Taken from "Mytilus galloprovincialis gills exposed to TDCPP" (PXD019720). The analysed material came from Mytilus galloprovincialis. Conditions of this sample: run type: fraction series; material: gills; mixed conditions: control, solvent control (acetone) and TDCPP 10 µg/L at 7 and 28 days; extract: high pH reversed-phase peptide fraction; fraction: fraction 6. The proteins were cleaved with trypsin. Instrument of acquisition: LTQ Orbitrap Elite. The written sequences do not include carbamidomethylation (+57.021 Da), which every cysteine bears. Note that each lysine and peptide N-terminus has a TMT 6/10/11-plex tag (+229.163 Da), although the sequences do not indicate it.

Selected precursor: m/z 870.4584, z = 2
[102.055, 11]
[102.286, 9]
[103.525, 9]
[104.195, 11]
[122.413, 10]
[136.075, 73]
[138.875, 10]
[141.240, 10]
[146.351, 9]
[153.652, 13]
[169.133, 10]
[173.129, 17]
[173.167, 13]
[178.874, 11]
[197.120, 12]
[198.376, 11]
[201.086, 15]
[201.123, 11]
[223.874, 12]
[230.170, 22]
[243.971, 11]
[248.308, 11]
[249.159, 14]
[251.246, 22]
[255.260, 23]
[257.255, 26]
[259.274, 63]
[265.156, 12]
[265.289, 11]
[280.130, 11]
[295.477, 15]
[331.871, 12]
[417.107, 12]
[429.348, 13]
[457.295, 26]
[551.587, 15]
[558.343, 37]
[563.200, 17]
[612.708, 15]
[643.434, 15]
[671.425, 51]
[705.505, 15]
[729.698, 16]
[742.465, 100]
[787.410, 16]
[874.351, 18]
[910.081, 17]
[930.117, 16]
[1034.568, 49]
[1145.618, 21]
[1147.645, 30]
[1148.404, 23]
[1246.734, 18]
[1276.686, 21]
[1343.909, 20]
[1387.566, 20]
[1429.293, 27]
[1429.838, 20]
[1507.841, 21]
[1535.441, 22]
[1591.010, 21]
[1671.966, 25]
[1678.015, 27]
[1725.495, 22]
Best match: GVATIAEYLESLNM, very strong, 99%
Chemical formula: C74[13C]4H127N16[15N]O25S
Calculated monoisotopic mass: 1738.9014 Da
Mass error: +0.5 ppm
Intensity explained: 33%
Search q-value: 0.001
From protein: Profilin (MGAL_10B041021, A0A8B6FT25)
Residues: 126-139
Species: Mytilus galloprovincialis
Assignments: b(3) 457.295, b(4) 558.343, b(5) 671.425, b(6) 742.465, b(8) 1034.568, b(9) 1147.645, b(10) 1276.686, a(5) 643.434, imm(E) 102.055, imm(Y) 136.075, whole tag 230.170